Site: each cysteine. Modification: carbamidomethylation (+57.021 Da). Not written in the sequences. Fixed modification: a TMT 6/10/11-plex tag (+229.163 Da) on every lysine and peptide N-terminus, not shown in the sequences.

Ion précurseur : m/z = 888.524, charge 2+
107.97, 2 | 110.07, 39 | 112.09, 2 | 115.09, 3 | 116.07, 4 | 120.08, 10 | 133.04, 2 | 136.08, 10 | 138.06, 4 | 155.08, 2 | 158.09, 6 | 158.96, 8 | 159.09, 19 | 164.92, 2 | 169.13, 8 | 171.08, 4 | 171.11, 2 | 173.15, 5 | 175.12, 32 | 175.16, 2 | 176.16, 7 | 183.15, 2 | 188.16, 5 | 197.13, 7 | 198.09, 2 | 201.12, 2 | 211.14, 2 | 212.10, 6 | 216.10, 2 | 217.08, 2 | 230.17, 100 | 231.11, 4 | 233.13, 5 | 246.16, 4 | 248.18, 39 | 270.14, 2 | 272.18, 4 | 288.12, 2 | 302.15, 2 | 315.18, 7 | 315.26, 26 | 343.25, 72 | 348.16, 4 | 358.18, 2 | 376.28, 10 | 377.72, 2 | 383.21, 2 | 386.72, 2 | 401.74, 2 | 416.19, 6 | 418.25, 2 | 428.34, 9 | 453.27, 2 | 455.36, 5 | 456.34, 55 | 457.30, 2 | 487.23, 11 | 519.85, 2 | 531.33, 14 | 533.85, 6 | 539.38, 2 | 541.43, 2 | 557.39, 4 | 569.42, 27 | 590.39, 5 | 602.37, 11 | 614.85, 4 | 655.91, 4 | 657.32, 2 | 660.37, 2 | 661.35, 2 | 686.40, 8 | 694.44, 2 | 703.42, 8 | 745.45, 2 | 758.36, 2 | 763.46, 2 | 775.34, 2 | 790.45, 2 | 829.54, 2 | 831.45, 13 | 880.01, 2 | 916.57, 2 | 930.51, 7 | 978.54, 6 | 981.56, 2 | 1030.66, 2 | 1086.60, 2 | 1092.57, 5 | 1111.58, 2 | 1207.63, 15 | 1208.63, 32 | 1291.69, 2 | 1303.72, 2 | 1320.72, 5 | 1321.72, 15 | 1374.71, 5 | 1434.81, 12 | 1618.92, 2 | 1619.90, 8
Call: LILPYSLSEAITAR, probability 99%
Modified residues: only the fixed ones
Molecular formula: C79[13C]4H139N18[15N]O23
Monoisotopic mass: 1775.0396 Da
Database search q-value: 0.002
Organism: Mus musculus
Precursor neutral mass: 1775.033 Da
Residues the ladder does not order: P4-Y5, L7-S8, A10-T12
Peak identities: 112.09 immonium R-NH3; 136.08 immonium Y; 158.09 y1-NH3; 175.12 y1; 230.17 cleaved tag; 246.16 y2; 288.12 SEA internal; 315.26 a1; 343.25 b1; 348.16 PYS internal; 428.34 a2; 456.34 b2; 531.33 y5; 541.43 a3; 569.42 b3; 660.37 y6; 829.54 b5; 880.01 precursor-NH3(2+); 916.57 b6; 1092.57 y10-H2O; 1207.63 y11; 1320.72 y12

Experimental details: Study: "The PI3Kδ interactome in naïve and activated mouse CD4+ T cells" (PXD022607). Organism: Mus musculus. Sample details: material: CD4+ T cell blasts; extract: streptavidin affinity purification; mixed: p110δ-AviTag vs control pull-down, unstimulated vs TCR-stimulated. Digestion protease: trypsin. Mass spectrometer: Q Exactive Plus. Fragmentation method: HCD.